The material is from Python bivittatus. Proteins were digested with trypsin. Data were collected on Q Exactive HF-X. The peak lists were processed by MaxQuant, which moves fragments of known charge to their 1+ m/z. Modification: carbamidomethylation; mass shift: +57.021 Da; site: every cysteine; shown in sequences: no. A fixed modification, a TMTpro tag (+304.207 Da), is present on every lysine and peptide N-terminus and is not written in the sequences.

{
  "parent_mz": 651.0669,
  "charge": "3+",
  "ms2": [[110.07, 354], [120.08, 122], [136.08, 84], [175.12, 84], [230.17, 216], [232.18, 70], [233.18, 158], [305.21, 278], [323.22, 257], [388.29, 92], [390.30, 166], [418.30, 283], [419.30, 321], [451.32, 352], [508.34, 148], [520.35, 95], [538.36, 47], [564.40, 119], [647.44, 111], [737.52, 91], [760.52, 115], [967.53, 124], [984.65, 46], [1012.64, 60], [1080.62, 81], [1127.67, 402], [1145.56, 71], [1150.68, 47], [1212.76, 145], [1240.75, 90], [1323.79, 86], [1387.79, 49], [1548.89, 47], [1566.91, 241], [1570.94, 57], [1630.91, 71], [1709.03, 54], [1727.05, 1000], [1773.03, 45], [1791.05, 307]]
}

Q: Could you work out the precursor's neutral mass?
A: It is 1950.179 Da, since (m/z − 1.00728) × 3 gives that value.

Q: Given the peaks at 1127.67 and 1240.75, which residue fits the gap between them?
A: Taking the difference yields 113.08, in agreement with leucine or isoleucine (L/I), residue mass 113.08.

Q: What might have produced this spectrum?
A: KFQDIM(ox)LK
Estimated confidence: high

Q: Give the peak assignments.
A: 1127.67 = b4; 451.32 = y1; 305.21 = cleaved tag; 1212.76 = a5; 120.08 = F immonium; 564.40 = y2; 760.52 = y4-CH4SO; 647.44 = y3-CH4SO; 737.52 = b1; 1240.75 = b5; 1323.79 = b6-CH4SO; 1012.64 = b3; 1387.79 = b6; 1150.68 = y7-CH4SO; 984.65 = a3

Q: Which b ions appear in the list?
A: b1, b3, b4, b5 and b6.

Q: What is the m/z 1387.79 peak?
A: mz=1387.79; ion=b6; description=the first 6 residues (KFQDIM), charge 1+

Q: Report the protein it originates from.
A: 5-aminolevulinate synthase (ALAS1, A0A9F5ILI2), residues 164 to 171.